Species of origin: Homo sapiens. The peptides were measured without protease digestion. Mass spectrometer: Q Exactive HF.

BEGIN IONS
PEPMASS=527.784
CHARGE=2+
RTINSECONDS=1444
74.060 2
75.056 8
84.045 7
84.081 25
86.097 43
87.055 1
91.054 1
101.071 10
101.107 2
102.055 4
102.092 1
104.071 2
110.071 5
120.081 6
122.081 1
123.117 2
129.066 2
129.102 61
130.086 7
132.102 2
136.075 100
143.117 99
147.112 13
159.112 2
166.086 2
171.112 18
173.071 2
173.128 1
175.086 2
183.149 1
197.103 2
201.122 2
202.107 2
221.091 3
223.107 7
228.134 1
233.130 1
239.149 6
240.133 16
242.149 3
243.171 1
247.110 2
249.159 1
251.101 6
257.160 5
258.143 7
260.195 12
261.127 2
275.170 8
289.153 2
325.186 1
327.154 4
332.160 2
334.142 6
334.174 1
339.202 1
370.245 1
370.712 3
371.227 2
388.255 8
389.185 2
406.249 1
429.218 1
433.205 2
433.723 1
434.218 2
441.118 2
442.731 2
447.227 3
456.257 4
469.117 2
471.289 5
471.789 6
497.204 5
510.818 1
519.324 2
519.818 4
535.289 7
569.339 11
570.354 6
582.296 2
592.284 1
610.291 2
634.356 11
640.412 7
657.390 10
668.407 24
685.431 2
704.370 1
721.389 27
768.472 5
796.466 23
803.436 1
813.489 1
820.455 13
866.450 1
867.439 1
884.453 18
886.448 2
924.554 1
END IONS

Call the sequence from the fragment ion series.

With a charge of 2+, the precursor at m/z 527.784 amounts to 1053.553 Da as a neutral molecule.

From a start of water plus a proton (19.018), the y ions read from the C-terminal end:
y1 147.112: +128.094 = K
y2 275.170: +128.058 = Q
y3 388.255: +113.085 = L/I
y4 535.289: +147.034 = M(+15.99)
y5 634.356: +99.067 = V
y6 721.389: +87.033 = S
y7 884.453: +163.064 = Y
Going from the last y ion to the whole peptide (MH+): 170.11 = a gap, perhaps A + V, or G + L/I

Starting from a proton (1.007), the b series reads from the N-terminus:
b2 171.112: +170.105 = a gap, perhaps A + V, or G + L/I
b3 334.174: +163.062 = Y

These singly charged ions give only part of the sequence: <gap 170.105>YSVM(+15.99)LQK. Read L as L or I.

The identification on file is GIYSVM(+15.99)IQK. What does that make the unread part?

170.105 Da is GI, whose residues add up to 170.106.
The whole peptide comes to 1053.553 Da, against 1053.553 measured.

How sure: 99%
Ion assignments:
84.05: Imm-Q-NH3
84.08: Imm-K-NH3
86.10: Imm-L/I
101.07: Imm-Q
101.11: Imm-K
129.10: y(1)-H2O
130.09: y(1)-NH3
136.08: Imm-Y
143.12: a(2)
147.11: y(1)
171.11: b(2)
223.11: int(YS-CO)
233.13: int(M(+15.99)I-CO)
242.15: int(IQ)
247.11: int(VM(+15.99))
251.10: int(YS)
257.16: y(2)-H2O
258.14: y(2)-NH3
261.13: int(M(+15.99)I)
275.17: y(2)
334.14: int(SVM(+15.99))
334.17: b(3)
370.25: y(3)-H2O
371.23: y(3)-NH3
388.26: y(3)
389.19: int(M(+15.99)IQ)
433.72: y(7)-H2O^2+
434.22: y(7)-NH3^2+
442.73: y(7)^2+
447.23: int(SVM(+15.99)I)
471.29: y(4)-CH4SO
497.20: int(YSVM(+15.99))
535.29: y(4)
570.35: y(5)-CH4SO
634.36: y(5)
657.39: y(6)-CH4SO
721.39: y(6)
820.46: y(7)-CH4SO
884.45: y(7)